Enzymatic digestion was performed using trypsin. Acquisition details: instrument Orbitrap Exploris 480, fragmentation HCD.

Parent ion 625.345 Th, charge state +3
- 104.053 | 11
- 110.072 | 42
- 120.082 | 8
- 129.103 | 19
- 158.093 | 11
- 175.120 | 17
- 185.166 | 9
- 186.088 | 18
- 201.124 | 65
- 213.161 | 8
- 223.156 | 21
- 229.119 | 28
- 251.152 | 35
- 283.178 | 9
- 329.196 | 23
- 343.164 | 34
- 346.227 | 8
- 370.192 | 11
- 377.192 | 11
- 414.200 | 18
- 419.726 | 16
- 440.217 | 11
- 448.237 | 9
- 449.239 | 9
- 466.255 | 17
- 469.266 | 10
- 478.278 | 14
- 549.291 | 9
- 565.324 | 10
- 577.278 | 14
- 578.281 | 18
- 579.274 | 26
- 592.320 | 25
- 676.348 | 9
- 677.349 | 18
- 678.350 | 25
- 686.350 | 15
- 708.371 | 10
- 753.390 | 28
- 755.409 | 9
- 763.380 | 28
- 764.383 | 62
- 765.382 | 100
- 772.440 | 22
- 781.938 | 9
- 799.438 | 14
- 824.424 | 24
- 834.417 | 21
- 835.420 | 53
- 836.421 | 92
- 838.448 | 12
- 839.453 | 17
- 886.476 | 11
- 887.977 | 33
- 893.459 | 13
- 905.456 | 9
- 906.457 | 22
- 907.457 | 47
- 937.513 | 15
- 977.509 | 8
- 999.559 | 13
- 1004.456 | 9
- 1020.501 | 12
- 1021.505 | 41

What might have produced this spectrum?
VPDERLQVLAGMVHPGR, probability 99%

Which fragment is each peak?
imm(H) at 110.072 | y16(2+) at 887.977 | y7 at 753.390 | y16(3+) at 592.320 | y8 at 824.424 | y3 at 329.196 | y4 at 466.255 | y1 at 175.120 | y15(2+) at 839.453 | b7(2+) at 419.726 | b8 at 937.513 | b7 at 838.448 | y1-NH3 at 158.093 | imm(M) at 104.053 | b8(2+) at 469.266 | y5 at 565.324 | y14(2+) at 781.938
Probably mixed in: DLNAASVEAAMR (2+, m/z 624.31): b2 at 229.119 | b3 at 343.164 | b4 at 414.200 | y4 at 448.237 | y5 at 577.278 | y6 at 676.348 | y7 at 763.380 | y8 at 834.417 | y9 at 905.456